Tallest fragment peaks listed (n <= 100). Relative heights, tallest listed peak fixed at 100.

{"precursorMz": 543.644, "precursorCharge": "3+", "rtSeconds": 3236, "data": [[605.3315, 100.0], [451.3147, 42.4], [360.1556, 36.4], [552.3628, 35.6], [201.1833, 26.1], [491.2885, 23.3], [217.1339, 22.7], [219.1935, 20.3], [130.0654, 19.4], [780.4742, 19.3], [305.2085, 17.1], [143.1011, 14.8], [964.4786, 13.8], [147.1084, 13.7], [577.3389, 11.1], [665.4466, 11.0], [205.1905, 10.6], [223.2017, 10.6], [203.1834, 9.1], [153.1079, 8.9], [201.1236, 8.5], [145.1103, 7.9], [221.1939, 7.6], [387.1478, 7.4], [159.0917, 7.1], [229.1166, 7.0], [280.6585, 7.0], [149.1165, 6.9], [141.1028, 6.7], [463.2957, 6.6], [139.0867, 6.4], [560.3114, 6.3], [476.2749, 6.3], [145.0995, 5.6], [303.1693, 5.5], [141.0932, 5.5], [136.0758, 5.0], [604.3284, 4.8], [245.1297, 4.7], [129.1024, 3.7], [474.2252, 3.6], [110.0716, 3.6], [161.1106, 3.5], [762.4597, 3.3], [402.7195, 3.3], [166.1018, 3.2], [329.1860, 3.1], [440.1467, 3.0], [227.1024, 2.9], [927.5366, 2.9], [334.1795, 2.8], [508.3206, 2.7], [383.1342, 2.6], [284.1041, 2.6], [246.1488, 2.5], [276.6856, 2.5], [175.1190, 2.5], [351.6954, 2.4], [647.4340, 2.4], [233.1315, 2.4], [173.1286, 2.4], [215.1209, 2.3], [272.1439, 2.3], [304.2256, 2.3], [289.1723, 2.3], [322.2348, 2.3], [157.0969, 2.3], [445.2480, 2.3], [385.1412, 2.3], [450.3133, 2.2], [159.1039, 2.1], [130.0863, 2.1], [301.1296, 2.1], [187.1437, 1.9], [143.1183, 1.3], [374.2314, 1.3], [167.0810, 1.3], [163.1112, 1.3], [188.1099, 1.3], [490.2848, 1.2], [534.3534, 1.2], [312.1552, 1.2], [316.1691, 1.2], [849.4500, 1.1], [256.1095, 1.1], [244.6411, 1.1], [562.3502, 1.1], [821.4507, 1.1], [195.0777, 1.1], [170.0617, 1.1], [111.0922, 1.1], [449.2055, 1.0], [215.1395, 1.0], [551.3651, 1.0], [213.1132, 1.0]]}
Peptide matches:
- (itraq8)-WNPFDLTK(itraq8): 0.99
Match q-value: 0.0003
Protein match: Catalase (cat, B9VJF7)
Observed mass: 1627.910 Da
Annotation:
159.0917  W immonium
187.1437  internal LT-CO
201.1236  internal DL-CO
215.1395  internal LT
229.1166  internal DL
276.6856  y2++
305.2085  cleaved tag
360.1556  internal PFD
451.3147  y1
463.2957  a1
491.2885  b1
534.3534  y2-H2O
552.3628  y2
577.3389  a2
605.3315  b2
647.4340  y3-H2O
665.4466  y3
762.4597  y4-H2O
780.4742  y4
821.4507  a4
849.4500  b4
927.5366  y5
964.4786  b5

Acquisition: Cleavage enzyme: trypsin. Data were collected on Q Exactive.